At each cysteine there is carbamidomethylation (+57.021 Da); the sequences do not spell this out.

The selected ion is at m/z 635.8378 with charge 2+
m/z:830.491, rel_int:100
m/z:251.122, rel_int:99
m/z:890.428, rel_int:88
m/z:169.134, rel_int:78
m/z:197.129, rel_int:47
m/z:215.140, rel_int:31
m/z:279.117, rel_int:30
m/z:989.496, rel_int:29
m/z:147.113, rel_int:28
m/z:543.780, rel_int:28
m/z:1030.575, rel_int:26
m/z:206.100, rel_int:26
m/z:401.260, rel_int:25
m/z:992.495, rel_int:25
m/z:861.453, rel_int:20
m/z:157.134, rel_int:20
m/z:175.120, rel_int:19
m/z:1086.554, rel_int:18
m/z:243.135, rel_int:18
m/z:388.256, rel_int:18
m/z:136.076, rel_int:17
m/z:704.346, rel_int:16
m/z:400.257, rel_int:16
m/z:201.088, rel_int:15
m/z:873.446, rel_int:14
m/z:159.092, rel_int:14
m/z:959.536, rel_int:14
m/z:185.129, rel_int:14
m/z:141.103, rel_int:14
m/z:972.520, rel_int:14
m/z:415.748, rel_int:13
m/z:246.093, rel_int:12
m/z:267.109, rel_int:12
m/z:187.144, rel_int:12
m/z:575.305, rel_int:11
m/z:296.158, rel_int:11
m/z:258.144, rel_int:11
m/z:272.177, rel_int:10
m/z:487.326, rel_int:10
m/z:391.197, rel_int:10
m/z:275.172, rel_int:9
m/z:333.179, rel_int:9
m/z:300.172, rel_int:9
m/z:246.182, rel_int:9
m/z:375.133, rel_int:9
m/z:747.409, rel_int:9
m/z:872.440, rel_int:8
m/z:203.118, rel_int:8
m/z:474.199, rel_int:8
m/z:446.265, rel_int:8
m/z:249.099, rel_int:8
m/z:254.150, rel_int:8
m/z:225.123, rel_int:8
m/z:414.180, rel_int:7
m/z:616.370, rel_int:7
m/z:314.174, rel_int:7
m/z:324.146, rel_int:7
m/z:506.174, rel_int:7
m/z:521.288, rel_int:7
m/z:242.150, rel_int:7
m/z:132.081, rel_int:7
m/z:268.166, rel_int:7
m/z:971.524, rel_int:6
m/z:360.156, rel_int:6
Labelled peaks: y7 = 890.428, y8 = 989.496, y1 = 147.113, y9++ = 543.780, a2 = 157.134, y9 = 1086.554, y6 = 704.346, imm. W = 159.092, b2 = 185.129, y5 = 575.305, y2-H2O = 258.144, y3 = 333.179, y4 = 446.265, int(APV) = 268.166
Best candidate: LAPVWEELGEK
Conf.: firm
Modifications: none
Calculated mass: 1269.6605 Da
Precursor mass error: +0.4 ppm
Bonds covered: 8 of 10
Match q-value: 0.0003
Protein: Protein disulfide-isomerase (erp57, Q587N3)
Location: 399-409
Species: Bombyx mori
Measured neutral mass: 1269.661 Da
Residues whose order the peaks leave open: L1-A2, G9-E10

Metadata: Sampled organism(s): Bombyx mori. Experimental condition: material: whole animal; time: pupa, day 3 post-pupation; stage: pupa. For digestion, trypsin was used. The instrument was Orbitrap Exploris 480, and the fragmentation method was HCD.